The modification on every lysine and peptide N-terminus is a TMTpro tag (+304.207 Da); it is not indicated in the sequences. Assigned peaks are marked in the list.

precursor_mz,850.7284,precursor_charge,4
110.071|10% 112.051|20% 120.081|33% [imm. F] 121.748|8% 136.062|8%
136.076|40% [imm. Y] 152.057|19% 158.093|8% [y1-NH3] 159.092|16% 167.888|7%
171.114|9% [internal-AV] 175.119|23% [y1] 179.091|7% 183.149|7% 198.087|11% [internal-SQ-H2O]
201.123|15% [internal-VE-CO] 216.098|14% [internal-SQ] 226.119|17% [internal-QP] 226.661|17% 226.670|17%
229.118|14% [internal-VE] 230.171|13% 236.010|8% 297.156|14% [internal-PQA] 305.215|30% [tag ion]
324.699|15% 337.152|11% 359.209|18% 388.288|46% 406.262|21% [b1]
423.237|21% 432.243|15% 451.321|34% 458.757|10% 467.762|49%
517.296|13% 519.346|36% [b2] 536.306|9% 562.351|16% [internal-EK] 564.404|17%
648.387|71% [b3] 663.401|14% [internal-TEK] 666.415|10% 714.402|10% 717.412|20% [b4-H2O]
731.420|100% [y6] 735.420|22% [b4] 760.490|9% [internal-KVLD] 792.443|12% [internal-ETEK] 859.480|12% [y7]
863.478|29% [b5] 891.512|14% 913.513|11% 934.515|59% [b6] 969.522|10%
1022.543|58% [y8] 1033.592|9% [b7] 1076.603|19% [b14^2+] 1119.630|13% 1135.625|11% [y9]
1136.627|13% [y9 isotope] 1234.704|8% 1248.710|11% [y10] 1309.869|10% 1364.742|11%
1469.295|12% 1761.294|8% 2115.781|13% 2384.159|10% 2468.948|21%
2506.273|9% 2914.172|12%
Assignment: TLESQAVETEKVLDIIYQPQAIFR, probability 99%
Elemental formula: C142[13C]14H253N33[15N]4O46 | Calculated mass: 3398.8947 Da | Mass error: -3.0 ppm | Intensity explained: 56% | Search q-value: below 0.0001 | Source protein: Notchless protein homolog 1 (NLE1, Q9NVX2) | Position in protein: 76-99 | Species: Homo sapiens

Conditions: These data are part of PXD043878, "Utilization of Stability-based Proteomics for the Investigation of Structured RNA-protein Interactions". Sample source (organism): Homo sapiens. Conditions of this sample: strain: LNCaP; material: nuclear lysate. Protease: trypsin. Setup: Orbitrap Exploris 480, HCD.